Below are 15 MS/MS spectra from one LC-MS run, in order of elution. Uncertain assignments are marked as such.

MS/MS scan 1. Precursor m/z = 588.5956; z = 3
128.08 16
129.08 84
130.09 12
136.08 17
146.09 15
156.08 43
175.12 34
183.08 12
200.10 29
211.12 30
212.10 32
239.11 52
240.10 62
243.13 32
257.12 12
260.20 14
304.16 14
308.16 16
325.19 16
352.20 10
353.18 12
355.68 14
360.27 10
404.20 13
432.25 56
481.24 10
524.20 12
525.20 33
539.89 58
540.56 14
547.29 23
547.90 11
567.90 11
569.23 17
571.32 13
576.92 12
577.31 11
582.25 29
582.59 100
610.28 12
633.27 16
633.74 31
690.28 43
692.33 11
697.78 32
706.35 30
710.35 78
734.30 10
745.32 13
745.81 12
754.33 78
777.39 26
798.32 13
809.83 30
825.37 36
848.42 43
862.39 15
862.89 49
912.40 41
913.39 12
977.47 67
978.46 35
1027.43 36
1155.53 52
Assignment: QQIEETTSDYDREK plus a sodium ion in place of a proton (+21.982 Da), site not determined
Probability correct: 0.90
Protein's organism: Brucella abortus
Fragment annotation:
ion	m/z
y1-NH3	130.09
imm Y	136.08
b2-H2O	239.11
b2-NH3	240.10
b2	257.12
b3-H2O	352.20
b3-NH3	353.18
y5(2+)	355.68
b4-H2O	481.24
y4	547.29
precursor-H2O(3+)	582.59
y10(2+)	633.27
y5-H2O	692.33
y11(2+)	697.78
y5	710.35
b6-NH3	734.30
y12-H2O(2+)	745.32
y12-NH3(2+)	745.81
y12(2+)	754.33
y13-NH3(2+)	809.83
y6	825.37
y7	912.40

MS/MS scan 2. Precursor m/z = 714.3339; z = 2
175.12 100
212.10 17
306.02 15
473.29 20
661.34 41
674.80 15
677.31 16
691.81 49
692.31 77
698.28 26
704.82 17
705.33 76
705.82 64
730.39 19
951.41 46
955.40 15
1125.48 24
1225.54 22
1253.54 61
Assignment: ATGMVSEQEAVQR with a sodium ion in place of a proton (+21.982 Da); the site is not settled
Probability correct: 0.25
Fragment annotation:
ion	m/z
y1	175.12
b3-H2O	212.10
y4	473.29
b7	698.28
precursor-H2O(2+)	705.33
precursor-NH3(2+)	705.82
y6	730.39
y8-NH3	951.41
b11	1125.48
b12	1253.54

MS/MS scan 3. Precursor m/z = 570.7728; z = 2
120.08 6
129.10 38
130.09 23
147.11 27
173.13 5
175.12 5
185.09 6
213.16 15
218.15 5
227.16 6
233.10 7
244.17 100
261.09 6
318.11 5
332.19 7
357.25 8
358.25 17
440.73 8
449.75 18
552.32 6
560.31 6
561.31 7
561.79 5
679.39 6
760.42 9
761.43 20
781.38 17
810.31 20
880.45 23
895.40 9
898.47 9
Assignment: EMVNDAQIAK and a sodium ion in place of a proton (+21.982 Da), position not fixed by the fragments
Probability correct: 0.90
Protein's organism: Brucella abortus
Fragment annotation:
ion	m/z
y1-H2O	129.10
y1-NH3	130.09
y1	147.11
y2	218.15
a2	233.10
b2	261.09
y8(2+)	440.73
y7	781.38
b7	810.31
y8	880.45

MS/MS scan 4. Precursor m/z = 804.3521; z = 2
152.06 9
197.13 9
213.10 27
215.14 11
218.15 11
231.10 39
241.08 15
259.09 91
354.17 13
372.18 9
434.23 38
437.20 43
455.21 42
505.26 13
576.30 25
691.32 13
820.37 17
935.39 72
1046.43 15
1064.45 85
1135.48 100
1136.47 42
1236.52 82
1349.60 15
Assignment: EELTAEDEDAASEAK
Probability correct: 0.99
Mods: none
Elemental formula: C64H102N16O32
Precursor error: +3.1 ppm
Protein's organism: Brucella abortus
Fragment annotation:
ion	m/z
int(LT-H2O)	197.13
int(LT)	215.14
y2	218.15
a2	231.10
b2-H2O	241.08
b2	259.09
b3-H2O	354.17
b3	372.18
y4	434.23
b4-H2O	455.21
y5	505.26
y6	576.30
y7	691.32
y8	820.37
y9	935.39
y10-H2O	1046.43
y10	1064.45
y11	1135.48
y12	1236.52
y13	1349.60

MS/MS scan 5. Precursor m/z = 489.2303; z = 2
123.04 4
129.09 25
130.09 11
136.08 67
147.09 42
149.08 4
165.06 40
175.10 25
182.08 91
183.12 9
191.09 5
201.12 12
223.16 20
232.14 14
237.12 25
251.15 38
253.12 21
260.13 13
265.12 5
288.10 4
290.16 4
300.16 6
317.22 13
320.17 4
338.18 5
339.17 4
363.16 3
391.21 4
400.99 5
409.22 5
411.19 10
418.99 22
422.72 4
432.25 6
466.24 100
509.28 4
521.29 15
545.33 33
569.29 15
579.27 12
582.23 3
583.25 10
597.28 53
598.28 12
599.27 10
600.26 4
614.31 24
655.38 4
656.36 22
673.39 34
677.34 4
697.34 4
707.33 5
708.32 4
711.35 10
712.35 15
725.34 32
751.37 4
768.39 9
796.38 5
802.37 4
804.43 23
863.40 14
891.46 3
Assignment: HLSAGMQAY
Probability correct: 0.99
Mods: none
Elemental formula: C42H64N12O13S
Precursor error: +2.4 ppm
Protein's organism: Brucella abortus
Specificity: one end was not made by the enzyme
Fragment annotation:
ion	m/z
imm Y	136.08
y1	182.08
int(LS-H2O)	183.12
int(LS)	201.12
a2	223.16
b2	251.15
y2	253.12
b3-H2O	320.17
b3	338.18
y3-H2O	363.16
b4-H2O	391.21
b4	409.22
b5	466.24
a6	569.29
b6-H2O	579.27
b6	597.28
a7	697.34
b7-H2O	707.33
b7-NH3	708.32
b7	725.34
b8	796.38

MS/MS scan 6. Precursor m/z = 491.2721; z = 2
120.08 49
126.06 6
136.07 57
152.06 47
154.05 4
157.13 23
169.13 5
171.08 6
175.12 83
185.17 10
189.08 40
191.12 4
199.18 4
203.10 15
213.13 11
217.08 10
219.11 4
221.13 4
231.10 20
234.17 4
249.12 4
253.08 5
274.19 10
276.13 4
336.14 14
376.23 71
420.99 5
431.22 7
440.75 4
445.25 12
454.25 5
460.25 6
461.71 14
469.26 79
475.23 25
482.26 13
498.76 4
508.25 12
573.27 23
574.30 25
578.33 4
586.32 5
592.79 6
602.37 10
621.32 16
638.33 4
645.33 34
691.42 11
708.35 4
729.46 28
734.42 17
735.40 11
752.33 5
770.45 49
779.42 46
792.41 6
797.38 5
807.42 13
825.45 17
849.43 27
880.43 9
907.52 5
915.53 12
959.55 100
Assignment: TEILAASVR with a sodium ion in place of a proton (+21.982 Da); the site is not settled
Probability correct: 0.25
Fragment annotation:
ion	m/z
y1	175.12
b2	253.08
y2	274.19
y8(2+)	440.75
precursor-H2O(2+)	482.26
b6	621.32
b7	708.35
y7	729.46
a8	779.42
b8	807.42

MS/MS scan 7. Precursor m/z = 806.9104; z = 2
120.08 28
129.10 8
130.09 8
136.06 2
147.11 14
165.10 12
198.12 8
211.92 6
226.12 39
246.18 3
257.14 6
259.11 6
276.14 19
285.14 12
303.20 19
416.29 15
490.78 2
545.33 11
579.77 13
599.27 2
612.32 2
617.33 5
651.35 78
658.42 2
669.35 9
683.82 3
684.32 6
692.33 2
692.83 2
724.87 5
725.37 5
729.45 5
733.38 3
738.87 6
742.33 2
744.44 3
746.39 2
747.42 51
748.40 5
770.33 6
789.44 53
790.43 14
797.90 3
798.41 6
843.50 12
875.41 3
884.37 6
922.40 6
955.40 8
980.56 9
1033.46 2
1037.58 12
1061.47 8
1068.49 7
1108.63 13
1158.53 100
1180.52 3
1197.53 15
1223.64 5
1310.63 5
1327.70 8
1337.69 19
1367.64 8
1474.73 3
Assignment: FQNDAGHNAIEIGVK
Probability correct: 0.99
Mods: none
Elemental formula: C70H109N21O23
Precursor error: +3.5 ppm
Protein's organism: Brucella abortus
Specificity: one end was not made by the enzyme
Fragment annotation:
ion	m/z
imm F	120.08
y1-H2O	129.10
y1-NH3	130.09
y1	147.11
y2	246.18
b2-NH3	259.11
b2	276.14
y3	303.20
y4	416.29
y9(2+)	490.78
y5	545.33
b11(2+)	599.27
y12(2+)	612.32
y6	658.42
y13(2+)	669.35
b13(2+)	684.32
y14-NH3(2+)	724.87
y14-NH3(2+)+i	725.37
y7	729.45
y14(2+)	733.38
a7	742.33
b7	770.33
precursor-H2O(2+)	797.90
precursor-NH3(2+)	798.41
y8	843.50
b8	884.37
b9	955.40
y9	980.56
y10	1037.58
b10	1068.49
y11	1108.63
b11-NH3	1180.52
b11	1197.53
y12	1223.64
b12	1310.63
y13	1337.69
b13	1367.64

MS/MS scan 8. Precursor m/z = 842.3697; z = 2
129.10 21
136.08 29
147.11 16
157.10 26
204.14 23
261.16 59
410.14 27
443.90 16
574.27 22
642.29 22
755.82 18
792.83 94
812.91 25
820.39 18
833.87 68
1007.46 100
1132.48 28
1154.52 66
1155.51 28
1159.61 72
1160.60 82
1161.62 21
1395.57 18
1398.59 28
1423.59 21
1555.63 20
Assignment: unassigned

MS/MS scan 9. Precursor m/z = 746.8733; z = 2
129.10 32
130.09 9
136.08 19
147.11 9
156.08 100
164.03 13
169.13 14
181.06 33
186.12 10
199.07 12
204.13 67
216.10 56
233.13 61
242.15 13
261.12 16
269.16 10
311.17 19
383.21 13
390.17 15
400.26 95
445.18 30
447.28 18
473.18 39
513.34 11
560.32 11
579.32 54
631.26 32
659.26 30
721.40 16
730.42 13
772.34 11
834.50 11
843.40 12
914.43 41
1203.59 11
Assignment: YDGHWIAAPVNIH
Probability correct: 0.99
Mods: none
Elemental formula: C70H97N19O18
Precursor error: +4.1 ppm
Protein's organism: Brucella abortus
Specificity: one end was not made by the enzyme
Fragment annotation:
ion	m/z
imm Y	136.08
y1	156.08
y2	269.16
int(PVN)	311.17
y3	383.21
a4	445.18
b4	473.18
y5	579.32
a5	631.26
b5	659.26
y7	721.40
b6	772.34
y8	834.50
b7	843.40
b8	914.43

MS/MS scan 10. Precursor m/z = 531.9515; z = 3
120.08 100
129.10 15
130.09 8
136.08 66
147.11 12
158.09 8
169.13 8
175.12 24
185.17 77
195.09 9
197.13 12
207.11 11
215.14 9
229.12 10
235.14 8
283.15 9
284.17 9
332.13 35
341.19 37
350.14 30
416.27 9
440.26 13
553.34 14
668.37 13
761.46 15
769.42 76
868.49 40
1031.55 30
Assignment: VIDSFYVTDLVGHK isolated at M+1
Probability correct: 0.99
Mods: none
Elemental formula: C74H113N17O22
Protein's organism: Brucella abortus
Fragment annotation:
ion	m/z
imm F	120.08
y1-H2O	129.10
y1-NH3	130.09
imm Y	136.08
y1	147.11
a2	185.17
int(GH)	195.09
int(ID)	229.12
y2	284.17
int(DSF-H2O)	332.13
y3	341.19
int(DSF)	350.14
y4	440.26
y5	553.34
y6	668.37
y7	769.42
y8	868.49
y9	1031.55

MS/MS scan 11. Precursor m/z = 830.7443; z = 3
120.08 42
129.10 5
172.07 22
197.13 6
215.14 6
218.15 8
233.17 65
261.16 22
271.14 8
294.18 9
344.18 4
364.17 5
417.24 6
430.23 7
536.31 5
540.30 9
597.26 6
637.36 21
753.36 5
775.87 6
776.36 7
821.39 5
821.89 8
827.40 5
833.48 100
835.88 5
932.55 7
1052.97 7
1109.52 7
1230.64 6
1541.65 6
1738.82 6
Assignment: FIEPEHPYEEGETVPVTLEFK
Probability correct: 0.90
Mods: none
Elemental formula: C116H168N24O37
Precursor error: +4.4 ppm
Protein's organism: Brucella abortus
Specificity: one end was not made by the enzyme
Fragment annotation:
ion	m/z
imm F	120.08
y1-H2O	129.10
int(VP)	197.13
int(TL)	215.14
a2	233.17
b2	261.16
y2	294.18
int(TLE)	344.18
y7(2+)	417.24
y4	536.31
int(PVTLE)	540.30
y5	637.36
b6	753.36
y7	833.48
y8	932.55

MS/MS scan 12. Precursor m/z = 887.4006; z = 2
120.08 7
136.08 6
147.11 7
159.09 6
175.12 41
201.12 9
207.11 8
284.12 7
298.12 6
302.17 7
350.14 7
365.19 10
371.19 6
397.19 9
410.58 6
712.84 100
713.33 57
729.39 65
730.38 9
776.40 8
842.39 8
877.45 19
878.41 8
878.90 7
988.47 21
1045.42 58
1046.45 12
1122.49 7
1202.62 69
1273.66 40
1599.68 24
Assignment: no reliable match

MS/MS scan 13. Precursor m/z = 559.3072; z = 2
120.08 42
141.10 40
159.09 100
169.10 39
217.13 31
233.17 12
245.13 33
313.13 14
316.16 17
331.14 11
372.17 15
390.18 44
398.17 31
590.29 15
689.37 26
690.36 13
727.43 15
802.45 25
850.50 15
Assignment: APFIVSIHSF
Probability correct: 0.99
Mods: none
Elemental formula: C55H80N12O13
Precursor error: +2.7 ppm
Protein's organism: Brucella abortus
Specificity: one end was not made by the enzyme
Fragment annotation:
ion	m/z
imm F	120.08
a2	141.10
b2	169.10
int(PF-CO)	217.13
int(PF)	245.13
b3	316.16
y3-H2O	372.17
y3	390.18
y5	590.29
y6	689.37
y7	802.45

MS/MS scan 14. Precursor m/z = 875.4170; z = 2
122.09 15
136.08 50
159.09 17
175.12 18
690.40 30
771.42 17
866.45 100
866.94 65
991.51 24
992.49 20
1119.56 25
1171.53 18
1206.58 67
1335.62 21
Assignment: AGAGGTESQDWASMLLR
Probability correct: 0.90
Mods: none
Elemental formula: C73H116N22O26S
Precursor error: +2.4 ppm
Protein's organism: Brucella abortus
Specificity: one end was not made by the enzyme
Fragment annotation:
ion	m/z
imm W	159.09
y1	175.12
y6	690.40
y8	991.51
y9	1119.56
y10	1206.58
y11	1335.62

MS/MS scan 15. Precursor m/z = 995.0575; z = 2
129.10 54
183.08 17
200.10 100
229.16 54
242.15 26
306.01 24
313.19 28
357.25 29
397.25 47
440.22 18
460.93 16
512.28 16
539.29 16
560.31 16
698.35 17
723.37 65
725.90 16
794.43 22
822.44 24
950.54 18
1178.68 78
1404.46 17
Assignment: AQLQAEGIPSVIYYVKPL
Probability correct: 0.90
Mods: none
Elemental formula: C94H149N21O26
Precursor error: +1.1 ppm
Protein's organism: Brucella abortus
Specificity: one end was not made by the enzyme
Fragment annotation:
ion	m/z
b2-NH3	183.08
b2	200.10
y2	229.16
int(QL)	242.15
b3	313.19
y3	357.25
int(IPSV)	397.25
int(IYY)	440.22
b5	512.28
int(VIYY)	539.29
int(PSVIY)	560.31
b7	698.35
int(PSVIYY)	723.37
y17-H2O(2+)	950.54
y10	1178.68

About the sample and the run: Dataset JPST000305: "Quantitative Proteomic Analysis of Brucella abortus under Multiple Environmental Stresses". The sample material stems from Brucella abortus. Experimental condition: strain: 104-M; material: cells. The protein sample was treated with trypsin for digestion. The data come from Q Exactive.